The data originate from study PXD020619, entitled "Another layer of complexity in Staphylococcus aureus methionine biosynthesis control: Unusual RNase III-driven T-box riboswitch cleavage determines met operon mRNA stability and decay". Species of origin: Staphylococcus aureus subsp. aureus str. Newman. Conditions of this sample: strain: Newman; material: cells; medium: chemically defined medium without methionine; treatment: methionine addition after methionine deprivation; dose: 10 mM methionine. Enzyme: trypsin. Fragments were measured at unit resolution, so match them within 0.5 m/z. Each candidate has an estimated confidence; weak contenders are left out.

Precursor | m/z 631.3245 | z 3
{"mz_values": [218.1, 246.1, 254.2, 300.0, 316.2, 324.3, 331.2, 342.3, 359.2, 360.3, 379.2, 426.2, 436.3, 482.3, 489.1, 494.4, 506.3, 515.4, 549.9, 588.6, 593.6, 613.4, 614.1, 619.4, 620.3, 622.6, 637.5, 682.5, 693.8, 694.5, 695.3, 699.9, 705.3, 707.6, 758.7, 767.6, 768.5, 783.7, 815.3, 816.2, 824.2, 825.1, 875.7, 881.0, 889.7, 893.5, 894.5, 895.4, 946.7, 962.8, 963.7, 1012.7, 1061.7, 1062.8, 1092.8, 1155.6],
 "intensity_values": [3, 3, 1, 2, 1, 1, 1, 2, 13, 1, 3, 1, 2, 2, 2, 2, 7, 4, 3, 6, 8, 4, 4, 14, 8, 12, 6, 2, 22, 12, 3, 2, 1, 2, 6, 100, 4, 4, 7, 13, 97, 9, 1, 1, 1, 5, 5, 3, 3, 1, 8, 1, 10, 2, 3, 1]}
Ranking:
1) NMLFIPFK[Label:13C(6)15N(2)]GENVDGHR[Label:13C(6)15N(4)] | near certain
Modified residues: a heavy SILAC label on K8 and a heavy SILAC label on R16 | Elemental formula: C72[13C]12H128N18[15N]6O23S | Calculated mass: 1890.9530 Da | Bonds covered: 8 of 15 | Organism: Staphylococcus aureus | Order taken from the database: N1-M2, P6-F7, G9-V12, G14-R16
Assigned peaks: {"a(2)": 218.1, "b(2)": 246.1, "b(3)": 359.2, "b(3) isotope": 360.3, "y(3)": 379.2, "y(4)": 494.4, "b(4)": 506.3, "y(9)^2": 515.4, "b(5)": 619.4, "y(11)^2": 637.5, "y(12)^2": 693.8, "y(13)-H2O^2": 758.7, "y(13)^2": 767.6, "y(14)^2": 824.2, "y(8)": 893.5}